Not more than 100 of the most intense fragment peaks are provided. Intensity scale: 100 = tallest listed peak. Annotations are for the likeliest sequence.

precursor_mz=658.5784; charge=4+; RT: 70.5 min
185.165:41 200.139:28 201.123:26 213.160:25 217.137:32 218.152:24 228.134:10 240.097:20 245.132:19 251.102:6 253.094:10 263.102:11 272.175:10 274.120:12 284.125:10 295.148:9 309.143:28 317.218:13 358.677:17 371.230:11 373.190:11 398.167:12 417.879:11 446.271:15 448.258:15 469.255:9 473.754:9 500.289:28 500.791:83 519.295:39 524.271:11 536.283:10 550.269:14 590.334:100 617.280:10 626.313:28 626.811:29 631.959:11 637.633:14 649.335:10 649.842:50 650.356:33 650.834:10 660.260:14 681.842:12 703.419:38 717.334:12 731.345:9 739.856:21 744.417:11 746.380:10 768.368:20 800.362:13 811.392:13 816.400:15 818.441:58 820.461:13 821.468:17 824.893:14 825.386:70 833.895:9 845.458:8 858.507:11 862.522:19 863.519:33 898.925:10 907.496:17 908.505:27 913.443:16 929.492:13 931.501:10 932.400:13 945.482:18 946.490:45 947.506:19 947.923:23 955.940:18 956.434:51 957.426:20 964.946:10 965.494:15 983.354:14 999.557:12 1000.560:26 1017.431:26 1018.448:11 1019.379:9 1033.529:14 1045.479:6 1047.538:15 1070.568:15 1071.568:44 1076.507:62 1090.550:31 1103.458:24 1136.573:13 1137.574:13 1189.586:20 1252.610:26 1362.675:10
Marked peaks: y2+ (218.152) | y3+ (317.218) | y4+ (448.258) | y5+ (519.295) | y6+ (590.334) | y7+ (703.419) | y8+ (818.441) | y9+ (965.494) | y11+ (1136.573) | y13+ (1362.675) | y13++ (681.842) | b9++ (473.754) | b16++ (833.895) | b18++ (964.946) | y2-H2O+ (200.139) | y2-NH3+ (201.123) | y9-H2O+ (947.506) | b2-NH3+ (240.097) | b6-H2O+ (617.280) | b6-H2O++ (309.143) | b7-NH3+ (717.334) | b7-H2O++ (358.677) | b8-NH3+ (816.400) | b9-NH3+ (929.492) | b11-NH3+ (1137.574) | b12-NH3+ (1252.610) | b12-H2O++ (626.313) | b12-NH3++ (626.811) | b14-NH3++ (739.856) | b15-NH3++ (768.368) | b16-H2O++ (824.893) | b16-NH3++ (825.386) | b17-NH3++ (898.925) | b18-H2O++ (955.940) | b18-NH3++ (956.434) | int. VL-CO (185.165) | int. VL (213.160) | int. HD (253.094) | int. FD (263.102) | int. AAM (274.120) | int. PEG (284.125) | int. AAMV (373.190) | int. PEGN (398.167) | int. PEGNFD (660.260)
Peptide call: QQGSPHVVLAHDPEGNFDIAAMVAK 90%
Theoretical neutral mass: 2630.2911 Da; Precursor mass error: -2.5 ppm; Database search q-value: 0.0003; From protein: Carbamoyl phosphate synthase small chain (carA, A1B413); Residues: 126-150

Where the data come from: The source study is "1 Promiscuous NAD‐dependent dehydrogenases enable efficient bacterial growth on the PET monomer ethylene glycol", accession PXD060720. The sample is from Paracoccus denitrificans SD1. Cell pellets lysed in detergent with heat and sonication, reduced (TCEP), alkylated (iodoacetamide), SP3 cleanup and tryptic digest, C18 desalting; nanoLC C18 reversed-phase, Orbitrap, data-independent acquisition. Conditions of this sample: material: cells. Digestion enzyme: trypsin. Data were collected with HCD fragmentation on Orbitrap Exploris 480.